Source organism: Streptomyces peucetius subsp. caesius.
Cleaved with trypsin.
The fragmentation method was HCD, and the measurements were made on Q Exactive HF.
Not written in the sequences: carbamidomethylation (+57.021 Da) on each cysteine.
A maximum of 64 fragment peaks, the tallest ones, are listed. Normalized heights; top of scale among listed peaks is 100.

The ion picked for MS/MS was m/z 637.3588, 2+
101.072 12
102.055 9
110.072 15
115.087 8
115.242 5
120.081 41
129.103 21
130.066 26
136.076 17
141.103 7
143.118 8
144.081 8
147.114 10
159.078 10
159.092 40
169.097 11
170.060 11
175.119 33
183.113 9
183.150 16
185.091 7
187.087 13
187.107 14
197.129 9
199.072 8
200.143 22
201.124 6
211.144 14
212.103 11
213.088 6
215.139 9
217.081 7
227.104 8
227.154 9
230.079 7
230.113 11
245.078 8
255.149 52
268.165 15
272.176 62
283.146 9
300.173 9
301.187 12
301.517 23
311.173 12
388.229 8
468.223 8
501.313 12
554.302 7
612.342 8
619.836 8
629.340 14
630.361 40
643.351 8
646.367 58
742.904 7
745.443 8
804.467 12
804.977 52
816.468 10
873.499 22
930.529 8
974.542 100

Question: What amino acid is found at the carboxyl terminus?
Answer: The residue is arginine (R).

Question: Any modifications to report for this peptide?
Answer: No modification to report.

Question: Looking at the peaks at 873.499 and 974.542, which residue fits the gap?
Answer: The two peaks differ by 101.043; this matches threonine (T), residue mass 101.048.

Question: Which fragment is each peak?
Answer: immonium F = 120.08 | immonium W = 159.09 | y1 = 175.12 | internal TGA-H2O = 212.10 | internal TGA = 230.11 | internal AVP = 268.17 | a2 = 272.18 | b2 = 300.17 | internal VPN = 311.17 | y5-NH3 = 629.34 | y5 = 646.37 | y6 = 745.44 | y7 = 816.47 | y8 = 873.50 | y9 = 974.54

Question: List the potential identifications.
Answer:
#1 WLTGAVPNFLR (0.99)

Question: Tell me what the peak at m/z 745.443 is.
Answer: mz=745.443; ion=y6; description=the last 6 residues (VPNFLR), charge 1+